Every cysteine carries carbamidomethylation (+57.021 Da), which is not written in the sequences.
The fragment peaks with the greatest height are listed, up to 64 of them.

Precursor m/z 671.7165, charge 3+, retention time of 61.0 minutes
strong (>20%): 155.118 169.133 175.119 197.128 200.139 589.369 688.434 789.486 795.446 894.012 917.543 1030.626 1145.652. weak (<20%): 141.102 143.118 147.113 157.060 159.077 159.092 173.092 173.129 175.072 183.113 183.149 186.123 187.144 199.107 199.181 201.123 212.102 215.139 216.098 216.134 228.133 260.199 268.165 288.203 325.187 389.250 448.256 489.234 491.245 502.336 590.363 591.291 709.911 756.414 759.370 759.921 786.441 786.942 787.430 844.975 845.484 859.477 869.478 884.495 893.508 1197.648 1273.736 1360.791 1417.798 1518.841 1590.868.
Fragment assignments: 175.119 (y1+) | 288.203 (y2+) | 389.250 (y3+) | 502.336 (y4+) | 589.369 (y5+) | 688.434 (y6+) | 789.486 (y7+) | 917.543 (y8+) | 1030.626 (y9+) | 1145.652 (y10+) | 1273.736 (y11+) | 1360.791 (y12+) | 1417.798 (y13+) | 1518.841 (y14+) | 759.921 (y14++) | 795.446 (y15++) | 844.975 (y16++) | 893.508 (y17++) | 228.133 (b2+) | 325.187 (b3+) | 756.414 (b15++) | 186.123 (y3-H2O++) | 786.441 (y15-H2O++) | 786.942 (y15-NH3++) | 884.495 (y17-H2O++) | 200.139 (a2+) | 159.077 (int TG) | 169.133 (int PV-CO) | 173.092 (int AT) | 173.129 (int TV-CO) | 183.113 (int TV-H2O) | 187.144 (int IT-CO) | 197.128 (int PV) | 201.123 (int TV) | 215.139 (int IT) | 216.134 (int SK) | 268.165 (int PVA) | 894.012 (y17++ isotope)
Best hit: NIPVATGSKDLQTVSITLR (99%)
Precursor error: +0.5 ppm
Bonds covered: 17 of 18
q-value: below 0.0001
Protein: Prohibitin (DPMN_007351, A0A9D4RVY5)
Taxon: Dreissena polymorpha
Observed mass: 2012.128 Da
Order not shown by the fragments: N1-I2

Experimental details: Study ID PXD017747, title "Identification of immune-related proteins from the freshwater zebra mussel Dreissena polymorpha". Organism: Dreissena polymorpha. Digestion enzyme: trypsin. Data acquired on Q Exactive HF.